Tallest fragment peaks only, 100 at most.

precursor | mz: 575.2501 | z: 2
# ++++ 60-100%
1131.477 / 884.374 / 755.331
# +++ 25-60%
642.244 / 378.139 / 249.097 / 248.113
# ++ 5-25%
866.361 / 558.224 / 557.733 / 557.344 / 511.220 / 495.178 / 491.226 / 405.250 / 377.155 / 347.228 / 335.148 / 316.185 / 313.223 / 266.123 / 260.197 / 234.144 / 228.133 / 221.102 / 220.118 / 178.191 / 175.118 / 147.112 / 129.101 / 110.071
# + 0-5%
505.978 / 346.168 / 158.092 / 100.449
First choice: QHELFC(cam)C(cam)R
Assignment confidence: secure
PTMs: carbamidomethylation on C6 and carbamidomethylation on C7 | Molecular formula: C47H72N16O14S2 | Monoisotopic mass: 1148.4855 Da | Residues whose order the peaks leave open: none
Fragment matches: 110.071 -> immonium H, 158.092 -> y1-NH3, 175.118 -> y1, 248.113 -> b2-H2O, 249.097 -> b2-NH3, 266.123 -> b2, 335.148 -> y2, 377.155 -> b3-H2O, 378.139 -> b3-NH3, 491.226 -> b4-NH3, 495.178 -> y3, 511.220 -> y7++, 642.244 -> y4, 755.331 -> y5, 866.361 -> y6-H2O, 884.374 -> y6

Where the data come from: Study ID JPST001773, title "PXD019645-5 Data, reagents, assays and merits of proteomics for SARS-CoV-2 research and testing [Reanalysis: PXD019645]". Cleaved with trypsin. Instrument: Orbitrap Fusion Lumos.